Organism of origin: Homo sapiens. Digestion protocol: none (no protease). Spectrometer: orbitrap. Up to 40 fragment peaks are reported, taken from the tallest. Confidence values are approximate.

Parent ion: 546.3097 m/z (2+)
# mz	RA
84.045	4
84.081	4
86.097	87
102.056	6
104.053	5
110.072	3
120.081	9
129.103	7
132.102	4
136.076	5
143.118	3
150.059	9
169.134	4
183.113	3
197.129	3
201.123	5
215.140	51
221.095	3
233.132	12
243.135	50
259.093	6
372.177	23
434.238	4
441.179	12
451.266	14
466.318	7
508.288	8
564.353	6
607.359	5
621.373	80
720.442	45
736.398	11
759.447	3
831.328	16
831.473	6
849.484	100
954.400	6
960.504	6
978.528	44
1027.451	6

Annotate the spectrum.
y1 132.102; y3 451.266; y4 564.353; y5 621.373; y6 720.442; y7 849.484; y8 978.528; b2 243.135; b3 372.177; y3-NH3 434.238; y7-H2O 831.473; a2 215.140; internal EE 259.093; imm E-H2O 84.045; imm L/I 86.097; imm E 102.056; imm Y 136.076

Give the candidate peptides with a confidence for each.
IEEVGIYRI, probability 99%

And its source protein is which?
Active breakpoint cluster region-related protein (ABR, Q12979), residues 676 to 684.

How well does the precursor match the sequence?
Error in ppm: +2.4 (calculated m/z 546.3084).